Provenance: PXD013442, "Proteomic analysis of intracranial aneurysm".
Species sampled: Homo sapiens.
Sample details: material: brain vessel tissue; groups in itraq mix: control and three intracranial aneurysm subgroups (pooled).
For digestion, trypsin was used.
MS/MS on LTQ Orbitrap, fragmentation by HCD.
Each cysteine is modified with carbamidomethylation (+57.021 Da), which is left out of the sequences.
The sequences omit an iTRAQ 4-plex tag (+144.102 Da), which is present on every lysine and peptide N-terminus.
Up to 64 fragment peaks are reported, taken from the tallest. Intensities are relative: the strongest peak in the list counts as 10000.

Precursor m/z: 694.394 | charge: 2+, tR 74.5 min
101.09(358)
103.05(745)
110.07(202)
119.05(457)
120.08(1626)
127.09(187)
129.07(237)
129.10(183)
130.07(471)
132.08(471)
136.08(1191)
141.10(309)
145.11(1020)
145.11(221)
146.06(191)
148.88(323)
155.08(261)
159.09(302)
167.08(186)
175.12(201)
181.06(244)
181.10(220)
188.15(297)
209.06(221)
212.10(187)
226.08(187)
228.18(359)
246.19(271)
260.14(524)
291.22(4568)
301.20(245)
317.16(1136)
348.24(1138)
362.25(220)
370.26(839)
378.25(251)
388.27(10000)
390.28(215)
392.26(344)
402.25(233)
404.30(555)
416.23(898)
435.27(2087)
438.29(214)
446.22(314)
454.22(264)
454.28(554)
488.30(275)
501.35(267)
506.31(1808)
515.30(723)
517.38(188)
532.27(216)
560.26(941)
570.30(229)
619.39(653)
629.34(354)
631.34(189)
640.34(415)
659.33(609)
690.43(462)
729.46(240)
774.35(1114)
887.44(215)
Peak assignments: whole tag (145.11), Imm-W (159.09), b1 (260.14), y1 (291.22), y2-H2O (370.26), y2 (388.27), b2 (446.22), y3 (501.35), a3 (532.27), b3 (560.26), a4 (631.34), b4 (659.33), y5 (729.46), b5 (774.35), b6 (887.44)
Best candidate: DWNVDLIPK
How sure: very strong
Alternatives: none found
Formula: C59[13C]6H102N14[15N]2O17
Monoisotopic mass: 1386.7751 Da
Backbone bonds with an ion: 8 of 8
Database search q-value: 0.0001
Neutral mass: 1386.773 Da
Order taken from the database: none